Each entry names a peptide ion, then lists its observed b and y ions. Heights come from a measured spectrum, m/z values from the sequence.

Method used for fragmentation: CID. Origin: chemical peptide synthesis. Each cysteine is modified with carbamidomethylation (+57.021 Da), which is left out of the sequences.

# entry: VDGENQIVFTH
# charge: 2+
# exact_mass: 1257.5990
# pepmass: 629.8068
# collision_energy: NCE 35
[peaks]
215.103  91 b2
257.124  136 y2
272.124  91 b3
401.167  91 b4
404.193  1000 y3
503.261  682 y4
515.210  45 b5
522.759  227 y9^2+
580.273  318 y10^2+
616.345  364 y5
643.268  91 b6
744.404  227 y6
756.352  364 b7
855.421  455 b8
858.447  455 y7
987.489  45 y8
1002.489  91 b9
1044.511  273 y9
1159.538  91 y10

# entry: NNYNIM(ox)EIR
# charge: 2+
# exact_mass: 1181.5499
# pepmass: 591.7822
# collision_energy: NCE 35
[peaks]
175.119  90 y1
229.093  260 b2
288.203  130 y2
392.156  460 b3
417.246  210 y3
477.739  120 y7^2+
506.199  120 b4
534.761  160 y8^2+
564.281  600 y4
619.283  190 b5
677.365  310 y5
766.319  70 b6
791.408  1000 y6
895.361  50 b7
954.471  780 y7
1008.445  130 b8

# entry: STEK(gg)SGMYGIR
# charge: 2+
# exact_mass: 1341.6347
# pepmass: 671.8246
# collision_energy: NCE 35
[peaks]
288.203  30 y2
318.130  10 b3
345.224  270 y3
499.716  10 b8^2+
508.288  320 y4
513.263  270 y8^2+
528.227  10 b9^2+
560.267  300 b4
577.785  330 y9^2+
584.769  20 b10^2+
628.309  110 y10^2+
639.328  300 y5
647.299  250 b5
696.350  550 y6
704.321  30 b6
783.382  1000 y7
835.361  130 b7
998.425  170 b8
1025.520  220 y8
1055.446  50 b9
1154.562  70 y9
1168.530  160 b10

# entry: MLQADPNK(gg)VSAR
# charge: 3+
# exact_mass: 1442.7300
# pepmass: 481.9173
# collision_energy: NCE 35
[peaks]
216.632  160 y4^2+
245.132  130 b2
246.156  20 y2
333.188  100 y3
337.701  20 y5^2+
373.190  70 b3
394.722  30 y6^2+
432.257  110 y4
443.249  1000 y7^2+
444.228  390 b4
500.762  50 y8^2+
506.748  40 b8^2+
536.281  240 y9^2+
556.282  20 b9^2+
559.254  310 b5
600.310  380 y10^2+
656.307  30 b6
656.852  220 y11^2+
885.490  10 y7